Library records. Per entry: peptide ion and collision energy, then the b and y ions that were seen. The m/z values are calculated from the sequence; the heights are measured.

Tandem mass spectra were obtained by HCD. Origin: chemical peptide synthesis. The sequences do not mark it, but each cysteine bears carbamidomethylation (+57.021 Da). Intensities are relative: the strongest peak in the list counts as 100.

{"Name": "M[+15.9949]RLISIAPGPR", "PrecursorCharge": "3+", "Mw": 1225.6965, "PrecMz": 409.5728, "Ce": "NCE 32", "mzs": [175.1190,213.6266,249.1452,272.1717,304.1438,309.1756,329.1932,417.2278,426.2459,497.2831,530.3119,610.3671,617.3439,697.3992,730.4280,801.4651], "intensities": [5,29,2,6,2,3,18,4,100,20,8,3,35,3,16,2], "assignment": ["y_1","y_4^2","y_5^2","y_2","b_2","b_5^2","y_3","b_3","y_4","y_5","b_4","y_6","b_5","y_7","b_6","b_7"]}

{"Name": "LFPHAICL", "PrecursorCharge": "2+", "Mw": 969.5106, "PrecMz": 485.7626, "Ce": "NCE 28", "mzs": [132.1019,261.1598,292.1326,566.3085,613.3126,679.3926,710.3654,839.4233,857.4338], "intensities": [60,31,36,18,13,16,100,12,12], "assignment": ["y_1","b_2","y_2","b_5","y_5","b_6","y_6","b_7","y_7"]}

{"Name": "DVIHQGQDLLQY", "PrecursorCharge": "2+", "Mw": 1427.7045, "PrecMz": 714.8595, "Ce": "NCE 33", "mzs": [182.0812,215.1026,310.1397,328.1867,423.2238,447.2092,465.2456,503.7513,593.3042,650.3256,651.3348,778.3842,779.3934,893.4112,1006.4952,1119.5793,1247.6378], "intensities": [18,8,19,2,2,15,17,4,21,6,3,12,6,100,95,33,3], "assignment": ["y_1","b_2","y_2","b_3","y_3","b_8^2","b_4","b_9^2","b_5","b_6","y_5","b_7","y_6","b_8","b_9","b_10","b_11"]}

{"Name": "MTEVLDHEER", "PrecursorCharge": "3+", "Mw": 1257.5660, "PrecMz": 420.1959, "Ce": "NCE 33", "mzs": [175.1190,233.0954,285.6352,304.1616,343.1486,399.6907,433.2041,449.2249,513.7462,564.2700,570.2631,685.2900,798.3741,897.4424,1026.4851], "intensities": [24,9,37,34,26,43,29,31,9,13,100,85,87,41,3], "assignment": ["y_1","b_2","y_4^2","y_2","y_5^2","y_6^2","y_3","y_7^2","y_8^2","y_9^2","y_4","y_5","y_6","y_7","y_8"]}

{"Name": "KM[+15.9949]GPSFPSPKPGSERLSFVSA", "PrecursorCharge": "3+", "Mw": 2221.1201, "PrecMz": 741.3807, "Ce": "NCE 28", "mzs": [177.0870,276.1376,537.2761,575.2986,664.3123,687.8724,731.3884,779.9149,848.3971,945.4915,974.0021,1023.5275,1047.5199,1052.5371,1073.5448,1149.5898], "intensities": [30,7,7,26,30,11,4,15,41,11,52,11,26,11,7,100], "assignment": ["y_2","b_2","b_10^2","y_11^2","b_6","y_13^2","y_14^2","y_15^2","b_8","y_18^2","y_19^2","b_19^2","y_20^2","y_10","b_10","y_11"]}

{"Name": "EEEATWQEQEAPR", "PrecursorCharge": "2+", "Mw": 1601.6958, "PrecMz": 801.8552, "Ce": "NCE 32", "mzs": [175.1190,259.0925,272.1717,343.2088,388.1351,459.1722,472.2514,522.2489,560.2198,600.3100,729.3526,746.2991,857.4112,874.3577,1043.4905,1144.5382,1215.5753,1344.6179], "intensities": [10,32,57,44,22,6,22,3,6,38,67,2,100,2,99,73,35,18], "assignment": ["y_1","b_2","y_2","y_3","b_3","b_4","y_4","y_8^2","b_5","y_5","y_6","b_6","y_7","b_7","y_8","y_9","y_10","y_11"]}